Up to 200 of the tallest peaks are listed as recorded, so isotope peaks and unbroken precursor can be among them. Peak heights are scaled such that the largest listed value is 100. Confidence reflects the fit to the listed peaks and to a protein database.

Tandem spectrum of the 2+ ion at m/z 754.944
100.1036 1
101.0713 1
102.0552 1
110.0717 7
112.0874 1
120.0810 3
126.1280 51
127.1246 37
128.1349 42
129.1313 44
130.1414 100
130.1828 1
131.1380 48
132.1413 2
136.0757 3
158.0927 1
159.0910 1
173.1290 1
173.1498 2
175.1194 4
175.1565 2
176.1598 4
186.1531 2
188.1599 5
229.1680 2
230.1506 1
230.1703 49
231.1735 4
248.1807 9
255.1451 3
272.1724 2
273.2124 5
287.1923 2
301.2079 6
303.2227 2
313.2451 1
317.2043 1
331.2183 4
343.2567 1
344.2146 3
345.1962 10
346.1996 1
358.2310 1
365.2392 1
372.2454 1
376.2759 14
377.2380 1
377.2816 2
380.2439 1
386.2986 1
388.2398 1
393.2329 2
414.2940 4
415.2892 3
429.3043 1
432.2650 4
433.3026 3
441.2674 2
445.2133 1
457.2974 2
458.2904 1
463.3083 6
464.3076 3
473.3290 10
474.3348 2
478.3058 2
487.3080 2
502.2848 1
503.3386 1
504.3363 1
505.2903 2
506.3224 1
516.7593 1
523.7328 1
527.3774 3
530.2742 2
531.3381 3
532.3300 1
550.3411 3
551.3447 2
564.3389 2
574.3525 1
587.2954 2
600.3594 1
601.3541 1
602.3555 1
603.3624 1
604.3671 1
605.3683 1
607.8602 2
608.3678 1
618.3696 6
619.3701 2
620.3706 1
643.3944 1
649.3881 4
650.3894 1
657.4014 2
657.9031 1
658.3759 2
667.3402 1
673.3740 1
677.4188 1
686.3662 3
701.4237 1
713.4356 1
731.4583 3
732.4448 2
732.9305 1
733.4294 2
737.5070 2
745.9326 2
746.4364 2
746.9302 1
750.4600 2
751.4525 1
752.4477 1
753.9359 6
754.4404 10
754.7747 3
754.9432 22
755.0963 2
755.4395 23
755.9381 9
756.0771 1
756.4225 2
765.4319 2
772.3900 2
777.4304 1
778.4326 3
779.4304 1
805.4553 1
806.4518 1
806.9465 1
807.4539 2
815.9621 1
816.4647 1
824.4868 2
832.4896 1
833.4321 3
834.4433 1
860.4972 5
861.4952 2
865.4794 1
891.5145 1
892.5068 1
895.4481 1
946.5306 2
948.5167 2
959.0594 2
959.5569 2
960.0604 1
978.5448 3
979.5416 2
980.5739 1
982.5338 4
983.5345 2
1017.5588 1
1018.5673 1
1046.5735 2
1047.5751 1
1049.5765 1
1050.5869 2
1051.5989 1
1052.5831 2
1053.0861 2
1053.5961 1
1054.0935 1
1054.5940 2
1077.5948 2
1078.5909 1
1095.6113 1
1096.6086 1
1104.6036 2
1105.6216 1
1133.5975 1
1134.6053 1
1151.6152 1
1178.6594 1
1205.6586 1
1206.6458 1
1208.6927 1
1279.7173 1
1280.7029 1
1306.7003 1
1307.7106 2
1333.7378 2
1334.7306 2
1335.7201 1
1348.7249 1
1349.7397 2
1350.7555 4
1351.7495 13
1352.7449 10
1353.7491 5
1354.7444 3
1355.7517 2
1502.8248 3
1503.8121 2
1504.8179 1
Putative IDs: {"(+229.16)-TTVSLEWSK(+229.16)": "99%"}
Calculated mass: 1507.8652 Da
Bonds covered: 8 of 8
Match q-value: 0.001
Order taken from the database: none
Fragment ions: 102.0552 imm. E, 126.1280 tag reporter, 127.1246 tag reporter, 128.1349 tag reporter, 129.1313 tag reporter, 130.1414 tag reporter, 131.1380 tag reporter, 132.1413 tag reporter isotope, 159.0910 imm. W, 230.1703 whole tag, 231.1735 whole tag isotope, 303.2227 a(1), 331.2183 b(1), 376.2759 y(1), 377.2816 y(1) isotope, 432.2650 b(2), 463.3083 y(2), 464.3076 y(2) isotope, 503.3386 a(3), 531.3381 b(3), 600.3594 b(4)-H2O, 618.3696 b(4), 619.3701 b(4) isotope, 620.3706 b(4) 2nd isotope, 649.3881 y(3), 650.3894 y(3) isotope, 713.4356 b(5)-H2O, 731.4583 b(5), 745.9326 precursor-H2O++, 746.4364 precursor-H2O++ isotope, 754.9432 precursor++, 755.4395 precursor++ isotope, 755.9381 precursor++ 2nd isotope, 778.4326 y(4), 779.4304 y(4) isotope, 860.4972 b(6), 861.4952 b(6) isotope, 891.5145 y(5), 978.5448 y(6), 979.5416 y(6) isotope, 1046.5735 b(7), 1047.5751 b(7) isotope, 1133.5975 b(8), 1134.6053 b(8) isotope, 1178.6594 y(8)

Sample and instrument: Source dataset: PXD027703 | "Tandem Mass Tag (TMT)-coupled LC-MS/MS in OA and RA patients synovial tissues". The biological source of the sample is Homo sapiens. Synovial tissue lysed in SDT buffer (SDS, Tris, DTT), trypsin digestion, TMT labelling, high pH reversed-phase fractionation into fractions, LC-MS/MS on Q Exactive. The sample: run type: fraction series; material: synovial tissue; mixed groups: rheumatoid arthritis pools and osteoarthritis pools; extract: high pH reversed-phase peptide fraction. Protein digestion was performed with trypsin. MS2 spectra: HCD, acquired on Q Exactive.